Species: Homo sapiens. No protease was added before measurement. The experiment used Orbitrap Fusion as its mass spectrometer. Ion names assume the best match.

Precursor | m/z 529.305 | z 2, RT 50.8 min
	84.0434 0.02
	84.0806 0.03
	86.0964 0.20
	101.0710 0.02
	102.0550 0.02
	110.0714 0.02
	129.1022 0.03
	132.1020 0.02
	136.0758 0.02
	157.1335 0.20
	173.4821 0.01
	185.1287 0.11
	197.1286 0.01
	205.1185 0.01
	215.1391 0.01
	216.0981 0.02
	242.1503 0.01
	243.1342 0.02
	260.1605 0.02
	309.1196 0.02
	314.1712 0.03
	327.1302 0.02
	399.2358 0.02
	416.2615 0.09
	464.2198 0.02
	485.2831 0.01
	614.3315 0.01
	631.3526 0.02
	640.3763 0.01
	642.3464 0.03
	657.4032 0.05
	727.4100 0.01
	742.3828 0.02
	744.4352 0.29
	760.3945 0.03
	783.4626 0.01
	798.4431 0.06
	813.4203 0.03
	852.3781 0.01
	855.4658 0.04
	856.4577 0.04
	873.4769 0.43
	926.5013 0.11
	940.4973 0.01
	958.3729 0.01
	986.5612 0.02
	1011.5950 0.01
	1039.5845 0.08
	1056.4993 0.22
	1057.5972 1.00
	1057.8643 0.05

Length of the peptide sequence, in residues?
9 residues.

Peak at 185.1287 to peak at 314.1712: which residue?
It works out to 129.0425, which fits glutamate (E) (residue mass 129.0426).

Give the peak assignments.
132.1020 y1; 260.1605 y2; 416.2615 y3; 657.4032 y5; 744.4352 y6; 873.4769 y7; 986.5612 y8; 185.1287 b2; 314.1712 b3; 642.3464 b6; 798.4431 b7; 926.5013 b8; 242.1503 y2-H2O; 243.1342 y2-NH3; 399.2358 y3-NH3; 640.3763 y5-NH3; 727.4100 y6-NH3; 855.4658 y7-H2O; 856.4577 y7-NH3; 157.1335 a2; 1057.5972 prec; 216.0981 internal SQ; 485.2831 internal SQIR; 84.0434 imm. E-H2O; 86.0964 imm. L/I; 101.0710 imm. Q; 102.0550 imm. E

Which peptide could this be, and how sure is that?
ALESQIRQL
P(correct): 0.99

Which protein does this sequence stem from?
Nesprin-1 (SYNE1, Q8NF91), residues 8330 to 8338.

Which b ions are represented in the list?
b2, b3, b6, b7 and b8.

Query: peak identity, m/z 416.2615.
At m/z 416.2615 the ion is y3, which denotes the last 3 residues (RQL), charge 1+.

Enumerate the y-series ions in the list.
y1, y2, y3, y5, y6, y7 and y8.